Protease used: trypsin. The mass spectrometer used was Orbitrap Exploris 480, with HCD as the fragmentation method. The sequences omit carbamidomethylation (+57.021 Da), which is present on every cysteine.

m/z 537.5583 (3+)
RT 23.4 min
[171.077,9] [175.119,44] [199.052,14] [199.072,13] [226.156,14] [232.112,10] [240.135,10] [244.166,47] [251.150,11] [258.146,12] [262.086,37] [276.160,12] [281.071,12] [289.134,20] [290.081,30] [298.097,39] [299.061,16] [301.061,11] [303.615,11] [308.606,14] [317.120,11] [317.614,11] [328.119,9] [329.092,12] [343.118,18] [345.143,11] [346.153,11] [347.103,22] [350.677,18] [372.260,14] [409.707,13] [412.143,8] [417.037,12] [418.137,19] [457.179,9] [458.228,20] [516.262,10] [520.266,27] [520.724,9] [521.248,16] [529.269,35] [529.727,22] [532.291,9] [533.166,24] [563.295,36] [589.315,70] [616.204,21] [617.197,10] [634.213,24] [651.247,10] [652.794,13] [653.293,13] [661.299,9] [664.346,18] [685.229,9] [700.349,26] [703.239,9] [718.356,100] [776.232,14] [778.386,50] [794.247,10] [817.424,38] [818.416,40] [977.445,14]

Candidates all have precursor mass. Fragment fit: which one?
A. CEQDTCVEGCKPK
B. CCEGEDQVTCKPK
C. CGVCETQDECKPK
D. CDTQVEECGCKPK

The answer is CEQDTCVEGCKPK, option A. Tally of matched b and y ions: 13 for A, 3 for B, 3 for C and 4 for D.

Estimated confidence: firm
Ion assignments: y2 at 244.166, y3 at 372.260, y4 at 532.291, y5 at 589.315, y6 at 718.356, y7 at 817.424, y8 at 977.445, y11²⁺ at 661.299, b2 at 290.081, b3 at 418.137, b4 at 533.166, b5 at 634.213, b6 at 794.247, y2-H2O at 226.156, y6-H2O at 700.349, y6-H2O²⁺ at 350.677, b5-H2O at 616.204, b6-H2O at 776.232, a2 at 262.086, internal-CK at 289.134, internal-EGC-H2O at 329.092, internal-QDT at 345.143, internal-GCK at 346.153, internal-EGC at 347.103